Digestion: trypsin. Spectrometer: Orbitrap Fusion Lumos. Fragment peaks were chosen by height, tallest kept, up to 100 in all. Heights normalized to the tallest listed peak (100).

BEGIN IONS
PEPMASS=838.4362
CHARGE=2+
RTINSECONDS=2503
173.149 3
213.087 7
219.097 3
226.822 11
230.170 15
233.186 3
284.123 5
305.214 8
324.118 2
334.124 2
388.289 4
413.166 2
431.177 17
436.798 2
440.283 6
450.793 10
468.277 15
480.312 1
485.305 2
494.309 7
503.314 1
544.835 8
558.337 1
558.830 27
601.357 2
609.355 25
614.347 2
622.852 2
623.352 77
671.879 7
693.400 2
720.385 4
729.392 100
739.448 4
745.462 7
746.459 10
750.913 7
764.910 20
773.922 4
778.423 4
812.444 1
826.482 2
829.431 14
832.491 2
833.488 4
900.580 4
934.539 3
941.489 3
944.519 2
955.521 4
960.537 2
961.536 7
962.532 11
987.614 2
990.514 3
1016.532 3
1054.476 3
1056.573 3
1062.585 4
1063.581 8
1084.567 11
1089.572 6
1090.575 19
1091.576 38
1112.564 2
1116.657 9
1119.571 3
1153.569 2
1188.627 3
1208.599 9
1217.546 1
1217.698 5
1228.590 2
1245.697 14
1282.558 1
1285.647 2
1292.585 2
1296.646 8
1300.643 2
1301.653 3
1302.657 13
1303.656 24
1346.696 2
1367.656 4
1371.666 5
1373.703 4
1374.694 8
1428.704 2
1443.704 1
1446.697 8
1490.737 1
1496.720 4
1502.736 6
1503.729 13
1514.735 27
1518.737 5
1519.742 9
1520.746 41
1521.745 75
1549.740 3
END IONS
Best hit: [TMTpro]-YK[TMTpro]SEEPDAE, 99%
Elemental formula: C61[13C]14H116N12[15N]4O26; Calculated monoisotopic mass: 1674.8598 Da; Mass error: -1.2 ppm
Matched peaks: 729.39 is b7++; 623.35 is b5++; 558.83 is b4++; 764.91 is b8++; 431.18 is y4; 468.28 is b1; 1245.70 is b5; 829.43 is precursor-H2O++; 1116.66 is b4; 1208.60 is y8; 305.21 is tag ion; 671.88 is b6++; 440.28 is a1; 284.12 is internal PDA; 1217.70 is a5; 778.42 is internal K[TMTpro]SEE; 720.39 is b7-H2O++; 900.58 is b2; 219.10 is y2; 334.12 is y3; 987.61 is b3; 614.35 is b5-H2O++; 413.17 is y4-H2O